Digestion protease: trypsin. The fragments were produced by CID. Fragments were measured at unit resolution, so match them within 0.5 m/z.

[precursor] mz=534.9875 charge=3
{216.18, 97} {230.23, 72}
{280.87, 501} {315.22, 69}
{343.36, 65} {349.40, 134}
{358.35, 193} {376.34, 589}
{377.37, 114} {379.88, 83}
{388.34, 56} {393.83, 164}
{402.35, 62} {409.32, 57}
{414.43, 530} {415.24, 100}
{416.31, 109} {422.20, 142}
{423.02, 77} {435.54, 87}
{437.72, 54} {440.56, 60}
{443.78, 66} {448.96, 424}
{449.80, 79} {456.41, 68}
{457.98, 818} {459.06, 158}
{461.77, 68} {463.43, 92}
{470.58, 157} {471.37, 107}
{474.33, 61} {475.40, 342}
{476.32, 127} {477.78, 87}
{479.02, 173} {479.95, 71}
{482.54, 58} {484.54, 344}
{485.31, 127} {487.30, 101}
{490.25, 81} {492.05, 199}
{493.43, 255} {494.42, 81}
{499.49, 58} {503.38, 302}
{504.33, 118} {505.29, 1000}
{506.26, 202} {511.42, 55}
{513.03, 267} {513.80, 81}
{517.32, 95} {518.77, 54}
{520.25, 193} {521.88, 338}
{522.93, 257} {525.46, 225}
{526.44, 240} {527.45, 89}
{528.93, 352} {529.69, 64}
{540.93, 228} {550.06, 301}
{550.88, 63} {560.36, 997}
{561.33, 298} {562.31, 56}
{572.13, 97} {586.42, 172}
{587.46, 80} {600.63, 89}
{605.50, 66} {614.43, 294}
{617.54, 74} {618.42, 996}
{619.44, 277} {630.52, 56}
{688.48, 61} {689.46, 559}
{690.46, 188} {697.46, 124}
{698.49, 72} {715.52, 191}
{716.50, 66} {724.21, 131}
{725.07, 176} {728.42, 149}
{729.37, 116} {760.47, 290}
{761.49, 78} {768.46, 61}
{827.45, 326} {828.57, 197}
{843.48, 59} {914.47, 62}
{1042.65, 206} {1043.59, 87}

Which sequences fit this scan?
LDK[+229.1629]EQAALEK[+229.1629] (prob. 99%)

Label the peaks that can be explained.
376.34 -> y1; 505.29 -> y2; 618.42 -> y3; 689.46 -> y4; 760.47 -> y5; 586.42 -> b3; 715.52 -> b4; 843.48 -> b5; 422.20 -> b5^2+; 914.47 -> b6; 457.98 -> b6^2+; 493.43 -> b7^2+; 550.06 -> b8^2+; 614.43 -> b9^2+; 487.30 -> y2-18; 697.46 -> b4-18; 448.96 -> b6-18^2+; 358.35 -> b4^2+ or y1-18; 528.93 -> prec-18^3+; 377.37 -> y1 13C; 506.26 -> y2 13C; 587.46 -> b3 13C; 619.44 -> y3 13C; 690.46 -> y4 13C; 716.50 -> b4 13C; 761.49 -> y5 13C

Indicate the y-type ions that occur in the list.
y1, y2, y3, y4 and y5.